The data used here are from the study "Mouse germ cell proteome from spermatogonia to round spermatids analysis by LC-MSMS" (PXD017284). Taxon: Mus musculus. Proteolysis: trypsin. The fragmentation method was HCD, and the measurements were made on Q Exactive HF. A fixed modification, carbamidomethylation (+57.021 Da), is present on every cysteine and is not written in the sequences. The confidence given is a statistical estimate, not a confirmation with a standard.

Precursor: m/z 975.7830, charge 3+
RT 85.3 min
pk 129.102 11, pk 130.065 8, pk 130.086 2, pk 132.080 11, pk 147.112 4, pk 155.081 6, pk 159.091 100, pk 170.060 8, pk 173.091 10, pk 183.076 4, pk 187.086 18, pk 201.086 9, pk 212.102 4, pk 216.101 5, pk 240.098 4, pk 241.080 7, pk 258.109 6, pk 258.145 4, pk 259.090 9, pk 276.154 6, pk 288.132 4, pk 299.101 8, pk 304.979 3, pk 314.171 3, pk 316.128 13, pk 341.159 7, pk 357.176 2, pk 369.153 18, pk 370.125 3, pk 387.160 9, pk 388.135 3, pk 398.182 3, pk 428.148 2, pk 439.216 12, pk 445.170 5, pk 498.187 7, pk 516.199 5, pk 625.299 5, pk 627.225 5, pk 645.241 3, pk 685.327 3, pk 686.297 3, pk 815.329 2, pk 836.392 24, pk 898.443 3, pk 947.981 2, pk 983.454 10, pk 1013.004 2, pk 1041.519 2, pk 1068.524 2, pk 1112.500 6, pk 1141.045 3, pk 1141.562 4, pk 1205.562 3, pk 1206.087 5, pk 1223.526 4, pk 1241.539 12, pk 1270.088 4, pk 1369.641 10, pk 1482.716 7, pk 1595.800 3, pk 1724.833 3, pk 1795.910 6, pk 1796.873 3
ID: EAWEEEQEVAELLKEEFPNWYEK
Confidence: very high
Mods: none
Formula: C134H189N29O45
Mass error: -4.1 ppm
Matched intensity: 79%
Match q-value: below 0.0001
Taxon: Mus musculus
Order taken from the database: E1-A2, E6-E8, P18-N19
Interpreted peaks: 159.091 [immonium W] | 836.392 [y6] | 369.153 [b3-H2O] | 316.128 [WE internal] | 439.216 [y3] | 1241.539 [y9] | 129.102 [y1-H2O] | 173.091 [a2] | 983.454 [y7] | 1369.641 [y10] | 259.090 [EE internal] | 201.086 [b2] | 387.160 [b3] | 498.187 [b4-H2O] | 241.080 [EE-H2O internal] | 1482.716 [y11] | 276.154 [y2] | 1112.500 [y8] | 258.109 [EQ internal] | 1795.910 [y14] | 516.199 [b4] | 625.299 [y4] | 445.170 [WEE internal] | 627.225 [b5-H2O] | 212.102 [PN internal] | 147.112 [y1] | 240.098 [EQ-H2O internal] | 183.076 [b2-H2O] | 288.132 [WE-CO internal] | 1270.088 [y20²⁺] | 258.145 [y2-H2O] | 1223.526 [y9-H2O] | 898.443 [y14²⁺] | 645.241 [b5] | 1595.800 [y12] | 1724.833 [y13] | 1205.562 [y19²⁺] | 1141.045 [y18²⁺] | 685.327 [y10²⁺] | 398.182 [PNW internal] | 388.135 [EEE internal] | 314.171 [AEL internal] | 370.125 [EEE-H2O internal] | 130.086 [y1-NH3] | 357.176 [QEV internal] | 947.981 [y15²⁺]